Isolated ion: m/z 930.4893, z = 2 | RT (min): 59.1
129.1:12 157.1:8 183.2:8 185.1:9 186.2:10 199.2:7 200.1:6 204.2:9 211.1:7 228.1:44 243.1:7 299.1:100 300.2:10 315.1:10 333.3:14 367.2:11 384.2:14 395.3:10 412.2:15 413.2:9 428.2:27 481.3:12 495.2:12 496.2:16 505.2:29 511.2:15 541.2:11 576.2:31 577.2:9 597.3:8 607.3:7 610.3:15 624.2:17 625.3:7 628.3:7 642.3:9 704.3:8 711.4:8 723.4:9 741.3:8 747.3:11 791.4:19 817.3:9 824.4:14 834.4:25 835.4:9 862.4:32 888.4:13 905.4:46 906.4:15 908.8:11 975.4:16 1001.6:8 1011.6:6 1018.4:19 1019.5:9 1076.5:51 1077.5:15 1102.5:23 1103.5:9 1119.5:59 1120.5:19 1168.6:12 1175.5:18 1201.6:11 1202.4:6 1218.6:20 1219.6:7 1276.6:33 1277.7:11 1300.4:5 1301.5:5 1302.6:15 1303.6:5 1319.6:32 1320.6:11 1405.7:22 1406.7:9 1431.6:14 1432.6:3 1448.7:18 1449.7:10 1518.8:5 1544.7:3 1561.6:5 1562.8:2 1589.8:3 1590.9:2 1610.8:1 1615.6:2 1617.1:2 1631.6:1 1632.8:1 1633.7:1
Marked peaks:
b3 299.1
y11 1119.5
y9 905.4
b2 228.1
y13 1319.6
y6 576.2
y5 505.2
y8 834.4
y11-NH3 1102.5
y12 1218.6
y10 1018.4
y11 iso1 1120.5
y14 1448.7
b6-H2O 624.2
b4 412.2
y12(2+) 610.3
y9 iso1 906.4
y13-NH3 1302.6
a4 384.2
y3 333.3
b8-H2O 824.4
y14-NH3 1431.6
y1-H2O 129.1
b5 541.2
y13 iso1 1320.6
y7 747.3
y12-NH3 1201.6
y3-H2O 315.1
b4-NH3 395.3
y14 iso1 1449.7
y2 204.2
y11-NH3 iso1 1103.5
y8-NH3 817.3
b7-H2O 723.4
y6 iso1 577.2
y8 iso1 835.4
b6 642.3
y10 iso1 1019.5
b7 741.3
y12 iso1 1219.6
b2-NH3 211.1
y12-NH3 iso1 1202.4
y13-NH3 iso1 1303.6
y15 1561.6
y14-NH3 iso1 1432.6
y15-NH3 1544.7
y15 iso1 1562.8
y16-NH3 1615.6
y16 1632.8
y16 iso1 1633.7
Candidates: {"INALETVTIASK[Carbamyl]AGDEGK": "high, 90%"}
Error: +0.2 ppm
Intensity explained: 61%
Backbone bonds with an ion: 14 of 17
Neutral mass: 1858.964 Da
Residues the ladder does not order: I1-N2, G14-D15, G17-K18

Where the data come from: The digest was prepared with trypsin. Fragment spectra were generated by HCD and measured on Orbitrap Fusion. The fragment scans are low resolution (about ±0.5 m/z).